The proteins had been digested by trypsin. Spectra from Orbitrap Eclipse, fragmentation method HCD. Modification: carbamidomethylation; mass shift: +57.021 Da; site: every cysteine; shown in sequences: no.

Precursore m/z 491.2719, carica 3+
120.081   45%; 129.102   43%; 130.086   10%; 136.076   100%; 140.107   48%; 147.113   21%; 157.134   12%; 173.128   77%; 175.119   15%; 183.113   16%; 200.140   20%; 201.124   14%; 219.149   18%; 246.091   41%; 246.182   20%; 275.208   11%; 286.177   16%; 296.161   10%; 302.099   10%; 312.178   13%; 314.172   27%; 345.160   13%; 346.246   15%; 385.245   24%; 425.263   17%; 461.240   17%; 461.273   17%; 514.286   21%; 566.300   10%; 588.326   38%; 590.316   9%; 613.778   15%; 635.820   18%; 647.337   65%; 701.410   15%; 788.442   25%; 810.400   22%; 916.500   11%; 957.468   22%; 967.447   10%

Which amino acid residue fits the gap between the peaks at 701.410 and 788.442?
The spacing comes out at 87.032. That corresponds to serine (S), residue mass 87.032.

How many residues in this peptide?
12 residues in total.

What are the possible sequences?
QVLSQQSLYLHR
Confidence: high, 99%

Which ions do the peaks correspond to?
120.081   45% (?); 129.102   43% (?); 130.086   10% (?); 136.076   100% (imm. Y); 140.107   48% (?); 147.113   21% (?); 157.134   12% (?); 173.128   77% (?); 175.119   15% (y1); 183.113   16% (?); 200.140   20% (a2); 201.124   14% (?); 219.149   18% (?); 246.091   41% (?); 246.182   20% (?); 275.208   11% (?); 286.177   16% (?); 296.161   10% (?); 302.099   10% (?); 312.178   13% (y2); 314.172   27% (?); 345.160   13% (?); 346.246   15% (?); 385.245   24% (?); 425.263   17% (y3); 461.240   17% (?); 461.273   17% (?); 514.286   21% (?); 566.300   10% (y9²⁺); 588.326   38% (y4); 590.316   9% (?); 613.778   15% (?); 635.820   18% (?); 647.337   65% (?); 701.410   15% (y5); 788.442   25% (y6); 810.400   22% (?); 916.500   11% (y7); 957.468   22% (?); 967.447   10% (?)